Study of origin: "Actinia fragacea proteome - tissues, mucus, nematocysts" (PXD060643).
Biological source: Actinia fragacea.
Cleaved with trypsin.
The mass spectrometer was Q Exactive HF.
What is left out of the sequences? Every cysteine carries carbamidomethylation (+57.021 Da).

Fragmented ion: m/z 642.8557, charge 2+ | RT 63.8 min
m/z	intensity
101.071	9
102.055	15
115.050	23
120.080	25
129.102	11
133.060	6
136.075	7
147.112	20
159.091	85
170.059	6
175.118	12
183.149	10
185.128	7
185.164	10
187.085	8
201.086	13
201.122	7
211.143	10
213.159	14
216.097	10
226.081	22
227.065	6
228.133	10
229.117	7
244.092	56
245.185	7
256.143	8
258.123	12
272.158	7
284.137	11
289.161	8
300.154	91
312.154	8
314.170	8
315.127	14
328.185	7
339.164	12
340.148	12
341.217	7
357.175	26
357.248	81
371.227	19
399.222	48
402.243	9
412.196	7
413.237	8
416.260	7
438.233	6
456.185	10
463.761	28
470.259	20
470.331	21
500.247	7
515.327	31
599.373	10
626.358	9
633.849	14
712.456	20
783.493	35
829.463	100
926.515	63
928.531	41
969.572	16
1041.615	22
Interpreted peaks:
y6: 829.463
imm(W): 159.091
b2: 244.092
y7: 928.531
y4: 515.327
b3: 357.175
b2-H2O: 226.081
y8: 1041.615
parent-H2O²⁺: 633.849
y1: 175.118
b3-H2O: 339.164
b3-NH3: 340.148
a2: 216.097
a1: 101.071
y5-NH3: 626.358
y3: 402.243
y2: 289.161
int DIV: 328.185
int LIN: 341.217
b2-NH3: 227.065
b4-H2O: 438.233
Peptide call: QDIVWQLINR (prob. 0.99)
Mods: none; Backbone bonds with an ion: 7 of 9; Precursor neutral mass: 1283.697 Da; Residues the ladder does not order: Q1-D2, W5-Q6